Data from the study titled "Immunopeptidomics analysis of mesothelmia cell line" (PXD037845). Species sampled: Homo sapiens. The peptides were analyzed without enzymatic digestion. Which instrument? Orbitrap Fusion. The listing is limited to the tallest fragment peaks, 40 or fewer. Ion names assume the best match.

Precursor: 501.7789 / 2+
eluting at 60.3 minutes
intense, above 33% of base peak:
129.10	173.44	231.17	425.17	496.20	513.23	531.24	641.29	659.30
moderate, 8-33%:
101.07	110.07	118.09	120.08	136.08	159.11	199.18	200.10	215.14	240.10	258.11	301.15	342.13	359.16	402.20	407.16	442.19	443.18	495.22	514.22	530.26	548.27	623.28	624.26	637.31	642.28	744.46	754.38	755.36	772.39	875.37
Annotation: 118.09 = y1, 231.17 = y2, 258.11 = b2, 359.16 = b3, 531.24 = b5, 659.30 = b6, 772.39 = b7, 240.10 = b2-H2O, 342.13 = b3-NH3, 442.19 = b4-H2O, 443.18 = b4-NH3, 513.23 = b5-H2O, 514.22 = b5-NH3, 641.29 = b6-H2O, 754.38 = b7-H2O, 755.36 = b7-NH3, 101.07 = a1, 200.10 = internal AQ, 301.15 = internal TAQ, 402.20 = internal TTAQ
Call: QETTAQILV
P(correct): 0.99
Alternatives: none close
Molecular formula: C43H75N11O16; Intensity explained: 58%; Protein's organism: Homo sapiens